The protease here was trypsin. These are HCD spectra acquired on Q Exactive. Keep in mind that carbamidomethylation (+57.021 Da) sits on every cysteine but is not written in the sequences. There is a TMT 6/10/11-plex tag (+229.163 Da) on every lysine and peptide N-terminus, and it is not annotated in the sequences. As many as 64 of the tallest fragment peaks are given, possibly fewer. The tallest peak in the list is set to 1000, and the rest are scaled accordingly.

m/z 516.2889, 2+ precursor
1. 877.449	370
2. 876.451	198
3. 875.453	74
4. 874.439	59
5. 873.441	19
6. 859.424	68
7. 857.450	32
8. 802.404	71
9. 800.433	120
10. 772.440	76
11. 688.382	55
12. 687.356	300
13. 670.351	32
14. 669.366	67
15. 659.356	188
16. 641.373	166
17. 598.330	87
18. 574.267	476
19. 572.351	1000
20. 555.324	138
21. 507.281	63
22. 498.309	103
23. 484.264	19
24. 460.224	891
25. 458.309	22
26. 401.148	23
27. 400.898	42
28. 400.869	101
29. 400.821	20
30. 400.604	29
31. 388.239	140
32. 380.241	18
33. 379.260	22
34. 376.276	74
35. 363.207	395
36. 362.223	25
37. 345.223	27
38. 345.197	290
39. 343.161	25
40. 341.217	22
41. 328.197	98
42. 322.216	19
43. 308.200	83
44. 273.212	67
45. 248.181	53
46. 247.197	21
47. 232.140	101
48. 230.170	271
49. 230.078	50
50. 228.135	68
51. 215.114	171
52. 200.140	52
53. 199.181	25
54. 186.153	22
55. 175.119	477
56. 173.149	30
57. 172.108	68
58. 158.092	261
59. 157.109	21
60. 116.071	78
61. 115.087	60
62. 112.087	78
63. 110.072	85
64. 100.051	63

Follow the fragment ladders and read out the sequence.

Taking the precursor at m/z 516.2889 with its charge of 2+, we get a neutral mass of 1030.563 Da.

y ladder from the C-terminus, baseline water + proton = 19.018:
y1 175.119: +156.101 = R
y2 232.140: +57.021 = G
y3 345.223: +113.083 = L/I
y4 458.309: +113.086 = L/I
y5 572.351: +114.042 = N
Delta (MH+ - last y): 459.22 = perhaps D + D, after taking off the terminal +229.16

b ladder, read from the N-terminal end, beginning with a proton (1.007):
b1 345.197: +344.190 = D with the terminal +229.16
b2 460.224: +115.027 = perhaps D
b3 574.267: +114.043 = N
b4 687.356: +113.089 = L/I
b5 800.433: +113.077 = L/I
b6 857.450: +57.017 = G
MH+ minus water minus the last b ion: 156.11 = R

Partial sequence: D<115.027>NLLGR. L stands for leucine or isoleucine, which have the same mass.

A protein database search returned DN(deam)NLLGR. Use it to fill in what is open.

115.027 = N(deam) (calculated 115.027)
Total: 1030.561 Da calculated, 1030.563 Da from the precursor.

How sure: 99%
Fragment matches: 175.119 -> y1 | 232.140 -> y2 | 345.223 -> y3 | 458.309 -> y4 | 572.351 -> y5 | 345.197 -> b1 | 460.224 -> b2 | 574.267 -> b3 | 687.356 -> b4 | 800.433 -> b5 | 857.450 -> b6 | 157.109 -> y1-H2O | 158.092 -> y1-NH3 | 215.114 -> y2-NH3 | 328.197 -> y3-NH3 | 555.324 -> y5-NH3 | 670.351 -> y6-NH3 | 659.356 -> a4 | 772.440 -> a5 | 507.281 -> p-H2O^2 | 200.140 -> internal NL-CO | 228.135 -> internal NL | 230.078 -> internal N(deam)N | 341.217 -> internal NLL | 343.161 -> internal N(deam)NL | 112.087 -> immonium R-NH3 | 230.170 -> cleaved tag